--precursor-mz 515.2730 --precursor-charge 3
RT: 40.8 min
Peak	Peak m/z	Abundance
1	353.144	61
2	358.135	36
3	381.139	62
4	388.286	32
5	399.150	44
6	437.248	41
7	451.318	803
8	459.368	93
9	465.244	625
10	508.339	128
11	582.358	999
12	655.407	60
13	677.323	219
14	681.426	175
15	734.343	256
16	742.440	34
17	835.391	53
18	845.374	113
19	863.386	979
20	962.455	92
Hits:
1) [TMTpro]-C[Carbamidomethyl]PDGEVMK[TMTpro]: 99%
PTMs: a TMTpro tag on the N-terminus, carbamidomethylation on C1 and a TMTpro tag on K8
Monoisotopic mass: 1542.8031 Da
Error: -3.9 ppm
Bonds covered: 6 of 7
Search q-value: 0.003
From protein: CCN family member 2 (CCN2, P29279)
Position in protein: 307-314
Organism: Homo sapiens
Residues whose order the peaks leave open: P2-D3
Annotated peaks: 399.15 -> internal PDGE, 437.25 -> a1, 451.32 -> y1, 465.24 -> b1, 582.36 -> y2, 677.32 -> b3, 681.43 -> y3, 734.34 -> b4, 835.39 -> a5, 845.37 -> b5-H2O, 863.39 -> b5, 962.46 -> b6

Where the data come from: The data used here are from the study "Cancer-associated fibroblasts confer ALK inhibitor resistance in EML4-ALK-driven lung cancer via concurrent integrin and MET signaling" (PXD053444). The biological source of the sample is Homo sapiens. Sample details: run type: fraction series; extract: whole proteome (no phospho-enrichment); tmt channels: vehicle (DMSO) or ALK inhibitor (AL1), monoculture or coculture with fibroblasts, 4 replicates each; fraction: 10. Proteins were proteolysed with trypsin. The spectra were recorded on Q Exactive.